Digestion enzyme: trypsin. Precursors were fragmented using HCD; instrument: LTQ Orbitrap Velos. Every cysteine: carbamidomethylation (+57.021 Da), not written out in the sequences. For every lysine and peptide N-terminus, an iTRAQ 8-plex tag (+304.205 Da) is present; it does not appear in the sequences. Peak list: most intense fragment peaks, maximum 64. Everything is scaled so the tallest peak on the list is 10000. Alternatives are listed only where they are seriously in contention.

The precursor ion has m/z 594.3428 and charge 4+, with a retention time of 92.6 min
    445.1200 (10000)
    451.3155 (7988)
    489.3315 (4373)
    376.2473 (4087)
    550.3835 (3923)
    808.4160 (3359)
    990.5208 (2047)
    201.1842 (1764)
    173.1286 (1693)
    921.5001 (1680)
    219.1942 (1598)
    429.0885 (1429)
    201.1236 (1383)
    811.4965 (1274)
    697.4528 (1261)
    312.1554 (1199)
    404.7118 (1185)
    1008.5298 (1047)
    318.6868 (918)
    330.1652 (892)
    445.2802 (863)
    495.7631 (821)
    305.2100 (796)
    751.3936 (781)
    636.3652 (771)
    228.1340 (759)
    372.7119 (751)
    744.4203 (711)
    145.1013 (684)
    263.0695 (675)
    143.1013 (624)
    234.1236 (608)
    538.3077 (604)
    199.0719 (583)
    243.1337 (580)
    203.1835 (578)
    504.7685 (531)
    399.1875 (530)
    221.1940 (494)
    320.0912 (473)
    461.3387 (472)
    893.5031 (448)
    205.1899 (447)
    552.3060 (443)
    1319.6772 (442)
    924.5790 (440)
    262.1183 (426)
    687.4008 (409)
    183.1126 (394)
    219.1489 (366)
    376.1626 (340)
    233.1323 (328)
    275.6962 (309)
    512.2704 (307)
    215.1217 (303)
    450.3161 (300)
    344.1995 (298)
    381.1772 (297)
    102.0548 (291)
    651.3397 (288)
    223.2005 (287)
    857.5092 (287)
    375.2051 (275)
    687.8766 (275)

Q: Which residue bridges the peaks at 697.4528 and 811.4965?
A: A gap of 114.0437 fits asparagine (N), residue mass 114.0429.

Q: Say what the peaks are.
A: 451.3155 [y1+ +K]; 550.3835 [y2+ +V]; 275.6962 [y2++]; 697.4528 [y3+ +F]; 811.4965 [y4+ +N]; 924.5790 [y5+ +L]; 376.2473 [b1+ +A]; 489.3315 [b2+ +L]; 636.3652 [b3+ +M[Oxidation]]; 751.3936 [b4+ +D]; 808.4160 [b5+ +G]; 921.5001 [b6+ +L]; 1008.5298 [b7+ +S]; 687.4008 [b4-CH4SO+]; 744.4203 [b5-CH4SO+]; 857.5092 [b6-CH4SO+]; 990.5208 [b7-H2O+]; 1319.6772 [b10-H2O+]; 461.3387 [a2+]; 893.5031 [a6+]; 173.1286 [int. LS-CO]; 183.1126 [int. LS-H2O]; 201.1236 [int. LS]; 228.1340 [int. LN]; 234.1236 [int. NF-CO]; 243.1337 [int. LE]; 262.1183 [int. NF]; 263.0695 [int. M[Oxidation]D]; 312.1554 [int. SLE-H2O]; 320.0912 [int. M[Oxidation]DG]; 330.1652 [int. SLE]; 375.2051 [int. LNF]; 102.0548 [Imm-E]; 305.2100 [whole tag]

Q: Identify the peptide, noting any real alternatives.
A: {"ALM[Oxidation]DGLSLESLLNFVK": 0.99}

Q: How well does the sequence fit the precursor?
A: From the calculated m/z, 594.3432, an error of -0.8 ppm follows.

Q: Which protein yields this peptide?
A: Nardilysin (Nrdc, P47245, Rattus norvegicus), residues 845 to 860.

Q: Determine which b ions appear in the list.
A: b1, b2, b3, b4, b5, b6 and b7.

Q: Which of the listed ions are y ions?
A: y1, y2, y3, y4 and y5.